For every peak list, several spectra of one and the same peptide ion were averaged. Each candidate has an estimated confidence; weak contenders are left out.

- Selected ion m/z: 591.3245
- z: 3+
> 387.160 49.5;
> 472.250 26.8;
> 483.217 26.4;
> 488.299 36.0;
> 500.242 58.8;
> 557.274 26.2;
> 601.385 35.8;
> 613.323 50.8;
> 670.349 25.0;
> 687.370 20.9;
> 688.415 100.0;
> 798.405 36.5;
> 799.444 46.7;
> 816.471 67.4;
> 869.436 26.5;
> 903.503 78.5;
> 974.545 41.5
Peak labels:
y4+: 488.299
y5+: 601.385
y6+: 688.415
y7+: 816.471
y8+: 903.503
y9+: 974.545
b3+: 387.160
b4+: 500.242
b5+: 613.323
b6+: 670.349
b7+: 798.405
b8+: 869.436
y7-NH3+: 799.444
a4+: 472.250
Shortlist: {"WAEIIGQASQSIDILK": "99%"}
Calculated monoisotopic mass: 1770.9516 Da
Matched intensity: 90%
Bonds covered: 10 of 15
Order taken from the database: W1-E3, D13-K16

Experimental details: Source species: Zea mays. Frag. method: CID.